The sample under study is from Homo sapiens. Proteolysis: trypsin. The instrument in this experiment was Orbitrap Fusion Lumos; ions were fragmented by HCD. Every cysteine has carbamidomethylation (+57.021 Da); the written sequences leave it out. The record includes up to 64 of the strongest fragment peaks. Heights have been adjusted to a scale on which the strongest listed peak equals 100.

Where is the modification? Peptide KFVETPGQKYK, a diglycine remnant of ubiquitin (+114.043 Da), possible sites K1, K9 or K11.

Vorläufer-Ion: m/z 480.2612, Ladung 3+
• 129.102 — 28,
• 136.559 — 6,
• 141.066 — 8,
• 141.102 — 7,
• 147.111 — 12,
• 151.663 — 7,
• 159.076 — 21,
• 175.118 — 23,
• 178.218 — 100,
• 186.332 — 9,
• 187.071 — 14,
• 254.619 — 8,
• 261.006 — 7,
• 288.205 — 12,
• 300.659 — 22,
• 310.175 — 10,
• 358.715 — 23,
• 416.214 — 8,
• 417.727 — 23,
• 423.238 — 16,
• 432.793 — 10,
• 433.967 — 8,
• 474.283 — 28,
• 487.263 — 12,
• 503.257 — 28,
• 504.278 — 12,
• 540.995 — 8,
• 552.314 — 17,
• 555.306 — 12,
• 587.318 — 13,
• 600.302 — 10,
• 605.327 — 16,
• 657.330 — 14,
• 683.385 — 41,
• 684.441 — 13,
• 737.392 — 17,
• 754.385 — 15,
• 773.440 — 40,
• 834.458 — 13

Result: site K9, KFVETPGQK[GG]YK. Localization to K9 is in line with y1+ at 147.111 and y2+ at 310.175; localization to K11 is not. Evidence: y6++ at 417.727, y3+ at 552.314 and y5+ at 737.392. Fits K9. Does not fit K1.

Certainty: 99%
Labelled peaks: 129.102 is y1-H2O+, 147.111 is y1+, 310.175 is y2+, 417.727 is y6++, 487.263 is b4-NH3+, 504.278 is b4+, 552.314 is y3+, 587.318 is b5-H2O+, 605.327 is b5+, 737.392 is y5+, 834.458 is y6+